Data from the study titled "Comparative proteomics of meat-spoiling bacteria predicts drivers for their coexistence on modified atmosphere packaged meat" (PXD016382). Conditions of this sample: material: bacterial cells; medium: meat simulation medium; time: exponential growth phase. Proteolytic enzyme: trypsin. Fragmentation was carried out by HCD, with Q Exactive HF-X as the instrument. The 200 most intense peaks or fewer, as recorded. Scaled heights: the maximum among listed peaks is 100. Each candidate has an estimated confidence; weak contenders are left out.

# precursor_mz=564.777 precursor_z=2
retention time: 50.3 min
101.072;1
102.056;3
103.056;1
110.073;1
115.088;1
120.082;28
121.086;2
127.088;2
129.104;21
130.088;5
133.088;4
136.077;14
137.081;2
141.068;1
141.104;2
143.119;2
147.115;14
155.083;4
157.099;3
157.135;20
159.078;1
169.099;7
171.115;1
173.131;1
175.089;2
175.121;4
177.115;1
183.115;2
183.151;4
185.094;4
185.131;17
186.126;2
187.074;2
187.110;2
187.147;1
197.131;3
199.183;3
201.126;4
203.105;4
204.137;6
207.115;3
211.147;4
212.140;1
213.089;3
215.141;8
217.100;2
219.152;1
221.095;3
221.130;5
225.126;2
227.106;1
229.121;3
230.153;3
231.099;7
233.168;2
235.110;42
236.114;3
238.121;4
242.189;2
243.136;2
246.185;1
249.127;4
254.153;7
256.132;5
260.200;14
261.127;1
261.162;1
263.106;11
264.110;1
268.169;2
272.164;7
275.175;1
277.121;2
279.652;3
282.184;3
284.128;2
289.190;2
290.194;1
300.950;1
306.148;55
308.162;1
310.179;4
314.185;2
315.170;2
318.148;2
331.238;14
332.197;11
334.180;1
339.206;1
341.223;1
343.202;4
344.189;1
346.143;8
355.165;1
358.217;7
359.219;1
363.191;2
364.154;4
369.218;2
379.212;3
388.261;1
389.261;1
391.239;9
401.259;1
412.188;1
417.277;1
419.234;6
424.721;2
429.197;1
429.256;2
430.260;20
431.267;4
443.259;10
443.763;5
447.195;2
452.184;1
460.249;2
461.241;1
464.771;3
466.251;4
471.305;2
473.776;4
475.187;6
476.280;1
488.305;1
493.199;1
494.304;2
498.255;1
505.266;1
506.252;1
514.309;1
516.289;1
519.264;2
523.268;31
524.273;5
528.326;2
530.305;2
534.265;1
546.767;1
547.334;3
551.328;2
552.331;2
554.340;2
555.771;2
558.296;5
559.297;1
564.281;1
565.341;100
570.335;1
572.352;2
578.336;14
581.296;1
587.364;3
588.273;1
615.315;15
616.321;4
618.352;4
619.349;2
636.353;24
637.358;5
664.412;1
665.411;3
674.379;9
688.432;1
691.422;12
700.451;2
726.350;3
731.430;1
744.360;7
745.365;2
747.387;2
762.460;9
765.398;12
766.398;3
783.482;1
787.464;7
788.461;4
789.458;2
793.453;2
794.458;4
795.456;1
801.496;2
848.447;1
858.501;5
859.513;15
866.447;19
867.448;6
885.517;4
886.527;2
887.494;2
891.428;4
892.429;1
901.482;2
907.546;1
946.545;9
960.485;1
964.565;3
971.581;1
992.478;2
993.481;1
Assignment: DFTELGSGFR
Reliability: 99%
Modifications: none
Theoretical neutral mass: 1127.5247 Da
Backbone bonds with an ion: 7 of 9
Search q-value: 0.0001
Measured neutral mass: 1127.539 Da
Order taken from the database: D1-F2, G8-F9
Peak annotations: 102.06 is Imm-E, 120.08 is Imm-F, 121.09 is Imm-F M+1, 175.12 is y1+, 235.11 is a2+, 236.11 is a2+ M+1, 263.11 is b2+, 264.11 is b2+ M+1, 315.17 is internal LGSG, 346.14 is b3-H2O+, 364.15 is b3+, 379.21 is y3+, 424.72 is y8-H2O++, 466.25 is y4+, 475.19 is b4-H2O+, 493.20 is b4+, 498.26 is y9-H2O++, 523.27 is y5+, 524.27 is y5+ M+1, 555.77 is p-H2O++, 588.27 is b5-H2O+, 636.35 is y6+, 637.36 is y6+ M+1, 747.39 is y7-H2O+, 765.40 is y7+, 766.40 is y7+ M+1, 866.45 is y8+, 867.45 is y8+ M+1
Looks chimeric with: YGIEIYVAAK, charge 2, m/z 563.82; its peaks: 147.12 is y1+, 221.10 is b2+, 289.19 is y3+, 334.18 is b3+, 388.26 is y4+, 551.33 is y5+, 664.41 is y6+, 793.45 is y7+